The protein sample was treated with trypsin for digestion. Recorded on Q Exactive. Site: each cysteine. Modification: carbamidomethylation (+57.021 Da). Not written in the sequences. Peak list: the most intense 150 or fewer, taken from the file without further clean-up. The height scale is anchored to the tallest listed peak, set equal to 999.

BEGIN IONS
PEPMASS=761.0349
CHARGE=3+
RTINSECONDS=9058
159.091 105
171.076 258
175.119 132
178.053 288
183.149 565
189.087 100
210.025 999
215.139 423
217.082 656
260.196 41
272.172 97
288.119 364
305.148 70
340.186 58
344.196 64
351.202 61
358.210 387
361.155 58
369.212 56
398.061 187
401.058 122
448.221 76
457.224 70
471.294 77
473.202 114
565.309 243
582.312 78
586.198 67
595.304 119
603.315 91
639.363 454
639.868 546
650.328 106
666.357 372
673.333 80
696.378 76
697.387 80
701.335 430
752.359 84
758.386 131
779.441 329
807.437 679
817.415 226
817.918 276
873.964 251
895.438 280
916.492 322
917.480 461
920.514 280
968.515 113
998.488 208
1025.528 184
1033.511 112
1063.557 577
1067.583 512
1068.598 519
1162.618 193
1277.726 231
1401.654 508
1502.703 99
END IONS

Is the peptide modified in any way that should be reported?
The answer is no.

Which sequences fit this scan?
TDACSLNEDLVFHLTGFSVR (99%)

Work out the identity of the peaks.
175.119 y1; 565.309 y5; 666.357 y6; 779.441 y7; 916.492 y8; 817.415 y14(2+); 873.964 y15(2+); 917.480 y16(2+); 217.082 b2; 288.119 b3; 344.196 y3-NH3; 189.087 a2; 361.155 internal CSL; 817.918 y14(2+) iso1
Apparently also in the isolation window: EIPIFIGQFSQLK [z=2] - 260.196 y2; 340.186 b3; 807.437 y7; 920.514 y8; 1067.583 y9; 1277.726 y11